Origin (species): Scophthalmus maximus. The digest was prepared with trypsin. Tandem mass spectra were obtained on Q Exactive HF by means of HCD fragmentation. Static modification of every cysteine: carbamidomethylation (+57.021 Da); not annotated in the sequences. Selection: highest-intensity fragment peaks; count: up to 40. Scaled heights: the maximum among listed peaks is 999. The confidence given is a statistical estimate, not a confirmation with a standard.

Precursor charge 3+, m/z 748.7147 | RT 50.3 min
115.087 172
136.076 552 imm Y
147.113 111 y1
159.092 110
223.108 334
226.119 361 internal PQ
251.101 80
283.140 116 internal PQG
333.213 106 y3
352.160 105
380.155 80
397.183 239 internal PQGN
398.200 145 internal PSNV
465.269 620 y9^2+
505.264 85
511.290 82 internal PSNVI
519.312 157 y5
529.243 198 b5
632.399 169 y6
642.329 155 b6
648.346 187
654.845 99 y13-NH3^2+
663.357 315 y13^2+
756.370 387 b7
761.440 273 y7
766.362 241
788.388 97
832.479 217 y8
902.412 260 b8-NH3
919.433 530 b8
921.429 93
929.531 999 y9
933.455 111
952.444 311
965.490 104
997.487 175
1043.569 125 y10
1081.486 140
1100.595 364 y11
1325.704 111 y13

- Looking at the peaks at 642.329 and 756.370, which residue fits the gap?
  A residue mass of 114.043, that of asparagine (N), matches the observed gap of 114.041.

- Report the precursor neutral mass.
  It comes to 2243.122 Da, via (m/z − 1.00728) × 3.

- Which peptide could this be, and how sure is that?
  1) MPSNVINYPQGNPAELSVSVK - 0.99

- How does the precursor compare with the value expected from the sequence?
  The expected m/z is 748.7158, making the error -1.5 ppm.